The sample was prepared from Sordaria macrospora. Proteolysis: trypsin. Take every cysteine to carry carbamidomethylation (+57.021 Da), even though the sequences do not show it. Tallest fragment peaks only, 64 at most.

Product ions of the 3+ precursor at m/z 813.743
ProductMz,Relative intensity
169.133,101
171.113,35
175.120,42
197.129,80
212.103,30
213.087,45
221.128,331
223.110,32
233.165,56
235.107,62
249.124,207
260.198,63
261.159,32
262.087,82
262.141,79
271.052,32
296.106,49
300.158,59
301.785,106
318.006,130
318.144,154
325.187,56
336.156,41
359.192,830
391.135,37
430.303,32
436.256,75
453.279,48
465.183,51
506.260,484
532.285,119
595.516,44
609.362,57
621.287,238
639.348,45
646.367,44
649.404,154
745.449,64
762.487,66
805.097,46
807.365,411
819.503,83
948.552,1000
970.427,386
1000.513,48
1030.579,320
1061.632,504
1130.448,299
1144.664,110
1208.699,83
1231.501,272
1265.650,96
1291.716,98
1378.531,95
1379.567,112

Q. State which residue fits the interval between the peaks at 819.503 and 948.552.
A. Observed 129.049, residue mass 129.043, matched to glutamate (E).

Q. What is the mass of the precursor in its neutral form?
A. Using (m/z − 1.00728) × 3, the mass is 2438.207 Da.

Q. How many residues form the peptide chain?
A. Its length is 20 residues.

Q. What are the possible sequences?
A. KPLNPVLGEIFTCYWDFPDK, almost certain, 99%

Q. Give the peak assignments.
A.
* 169.133 = int PV-CO
* 171.113 = int LG
* 197.129 = int PV
* 212.103 = int NP
* 213.087 = int PD
* 221.128 = int FT-CO
* 233.165 = int IF-CO
* 249.124 = int FT
* 261.159 = int IF
* 262.087 = int TC
* 262.141 = y2
* 325.187 = int PLN
* 359.192 = y3
* 436.256 = b4-NH3
* 453.279 = b4
* 506.260 = y4
* 609.362 = int PVLGEI
* 621.287 = y5
* 646.367 = b12-H2O++
* 649.404 = b6
* 745.449 = b7-NH3
* 762.487 = b7
* 807.365 = y6
* 819.503 = b8
* 948.552 = b9
* 970.427 = y7
* 1061.632 = b10
* 1130.448 = y8
* 1208.699 = b11
* 1231.501 = y9